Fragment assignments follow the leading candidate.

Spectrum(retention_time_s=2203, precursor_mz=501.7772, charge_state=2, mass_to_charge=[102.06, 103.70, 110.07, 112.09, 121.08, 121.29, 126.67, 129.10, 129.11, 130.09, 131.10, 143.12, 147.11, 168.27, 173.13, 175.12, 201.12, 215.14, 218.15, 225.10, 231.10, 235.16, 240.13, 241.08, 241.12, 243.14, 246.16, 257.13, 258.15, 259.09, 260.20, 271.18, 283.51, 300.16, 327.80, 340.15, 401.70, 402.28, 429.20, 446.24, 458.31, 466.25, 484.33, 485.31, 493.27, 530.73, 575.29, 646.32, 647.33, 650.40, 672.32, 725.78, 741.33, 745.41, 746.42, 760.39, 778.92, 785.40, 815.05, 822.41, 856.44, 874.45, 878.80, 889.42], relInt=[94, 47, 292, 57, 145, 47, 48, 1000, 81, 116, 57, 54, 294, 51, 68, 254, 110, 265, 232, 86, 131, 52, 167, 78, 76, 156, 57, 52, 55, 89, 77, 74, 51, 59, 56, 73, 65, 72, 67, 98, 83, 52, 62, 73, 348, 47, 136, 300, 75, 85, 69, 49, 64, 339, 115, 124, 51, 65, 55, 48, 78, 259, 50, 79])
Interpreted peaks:
147.11: y1 +K
218.15: y2 +A
745.41: y7
874.45: y8 +E
258.15: b2 +KE
672.32: b6
785.40: b7 +L
856.44: b8 +A
129.10: y1-H2O
130.09: y1-NH3
201.12: y2-NH3
240.13: b2-H2O
241.12: b2-NH3
493.27: precursor-NH3++
300.16: internal DAL
102.06: imm(E)
Assignment: KEVEDALAK
Est. probability: 99%
Runners-up: none
Chemical formula: C43H75N11O16
Calculated monoisotopic mass: 1001.5393 Da
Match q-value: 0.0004
Order not fixed by the main ion series: V3-A6

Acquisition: Species sampled: Physcomitrium patens. The study asks how loss of the plastid/mitochondrial glutathione reductase GR1 affects the moss proteome and redox balance. Wild-type background (redox sensor line) and gr1 knockout protonema were metabolically labelled with 15N and mixed, under low light or after 1 h of high light, with one label swap per light condition. Experimental condition: material: protonema; treatment: high light; time: 1 h; mixed genotypes: wild type background (plastid roGFP2 sensor line) and gr1 knockout. Digestion was done with trypsin. MS/MS on Q Exactive, fragmentation by HCD.